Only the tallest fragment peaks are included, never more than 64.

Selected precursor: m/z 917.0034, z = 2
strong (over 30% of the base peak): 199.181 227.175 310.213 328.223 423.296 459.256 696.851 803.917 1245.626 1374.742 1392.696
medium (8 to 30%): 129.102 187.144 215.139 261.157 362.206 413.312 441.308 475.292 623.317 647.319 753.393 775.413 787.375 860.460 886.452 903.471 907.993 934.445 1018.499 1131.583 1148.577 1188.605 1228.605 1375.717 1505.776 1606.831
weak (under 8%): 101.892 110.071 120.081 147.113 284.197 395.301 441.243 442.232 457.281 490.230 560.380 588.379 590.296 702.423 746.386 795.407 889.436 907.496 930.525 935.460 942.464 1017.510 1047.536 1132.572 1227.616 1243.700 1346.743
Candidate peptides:
- IITLFGGLDQKGMPTNK (prob. 0.99)
Precursor error: +3.1 ppm
Protein match: Uncharacterized protein (Amuc_0174, B2ULX4)
Location: 115-131
Protein's organism: Akkermansia muciniphila
Neutral mass: 1831.992 Da
Stretches of unproven order: none
Peak annotations: 120.081 (imm. F); 129.102 (y1-H2O); 147.113 (y1); 187.144 (IT-CO internal); 199.181 (a2); 215.139 (IT internal); 227.175 (b2); 261.157 (y2); 310.213 (b3-H2O); 328.223 (b3); 362.206 (y3); 413.312 (a4); 423.296 (b4-H2O); 441.243 (y4-H2O); 441.308 (b4); 442.232 (y4-NH3); 459.256 (y4); 475.292 (ITLF internal); 560.380 (a5); 588.379 (b5); 590.296 (y5); 623.317 (y12^2+); 647.319 (y6); 696.851 (y13^2+); 702.423 (b7); 753.393 (y14^2+); 775.413 (y7); 795.407 (y15-NH3^2+); 803.917 (y15^2+); 860.460 (y16^2+); 886.452 (y8-NH3); 903.471 (y8); 907.993 (p-H2O^2+); 930.525 (b9); 1018.499 (y9); 1131.583 (y10); 1188.605 (y11); 1227.616 (y12-H2O); 1228.605 (y12-NH3); 1243.700 (b12); 1245.626 (y12); 1346.743 (a13); 1374.742 (b13); 1392.696 (y13); 1505.776 (y14); 1606.831 (y15)

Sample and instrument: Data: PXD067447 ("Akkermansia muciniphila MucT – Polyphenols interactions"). The biological source of the sample is Akkermansia muciniphila ATCC BAA-835. Sample details: strain: MucT (ATCC BAA-835); material: cells; medium: basal medium; treatment: vehicle control; time: 12 h. Protein digestion was performed with trypsin. How were the spectra acquired? On Orbitrap Exploris 480, using HCD.